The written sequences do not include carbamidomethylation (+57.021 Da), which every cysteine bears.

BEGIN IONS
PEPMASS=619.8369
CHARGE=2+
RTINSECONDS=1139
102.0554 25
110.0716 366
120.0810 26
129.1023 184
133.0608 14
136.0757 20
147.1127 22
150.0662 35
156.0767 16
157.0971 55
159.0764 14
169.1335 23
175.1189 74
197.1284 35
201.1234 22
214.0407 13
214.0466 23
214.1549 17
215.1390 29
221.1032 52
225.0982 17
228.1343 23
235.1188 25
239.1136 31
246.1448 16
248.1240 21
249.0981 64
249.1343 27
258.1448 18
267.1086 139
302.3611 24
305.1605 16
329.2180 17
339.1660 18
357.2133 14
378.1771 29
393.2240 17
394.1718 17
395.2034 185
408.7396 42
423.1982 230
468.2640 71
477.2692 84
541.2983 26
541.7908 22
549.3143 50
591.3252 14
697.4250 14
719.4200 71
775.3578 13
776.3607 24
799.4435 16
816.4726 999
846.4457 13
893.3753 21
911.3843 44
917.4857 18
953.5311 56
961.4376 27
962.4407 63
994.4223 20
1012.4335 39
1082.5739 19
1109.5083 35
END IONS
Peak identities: imm. E at 102.0554; imm. H at 110.0716; imm. F at 120.0810; a2 at 129.1023; b2 at 157.0971; int PV-28 at 169.1335; y1 at 175.1189; int PV at 197.1284; int VAG at 228.1343; int HP at 235.1188; int EH-28 at 239.1136; int EH-18 at 249.0981; a3 at 258.1448; int EH at 267.1086; y2-17 at 305.1605; y3 at 393.2240; a4 at 395.2034; y8^2 at 408.7396; b4 at 423.1982; y9^2 at 477.2692; y10^2 at 541.7908; y5 at 549.3143; y11^2 at 591.3252; y7 at 719.4200; y8-17 at 799.4435; y8 at 816.4726; b9 at 846.4457; b10 at 917.4857; y9 at 953.5311; y10 at 1082.5739
Best match: GVEHPVAGVAFR
Match confidence: 99%
PTMs: none; Error: +2.0 ppm; Explained intensity: 77%; Backbone bonds with an ion: 9 of 11; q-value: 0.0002; Specificity: one end was not made by the enzyme; Order not fixed by the main ion series: V6-A7, G8-V9

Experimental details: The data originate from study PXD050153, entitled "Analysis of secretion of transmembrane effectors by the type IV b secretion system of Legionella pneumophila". The sample analysed here came from Legionella pneumophila. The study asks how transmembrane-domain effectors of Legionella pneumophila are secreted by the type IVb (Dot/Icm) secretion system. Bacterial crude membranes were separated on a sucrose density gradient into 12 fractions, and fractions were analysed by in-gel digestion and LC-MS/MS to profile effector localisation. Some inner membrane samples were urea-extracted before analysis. Protease: trypsin. Spectra were acquired by HCD fragmentation; the instrument was Q Exactive.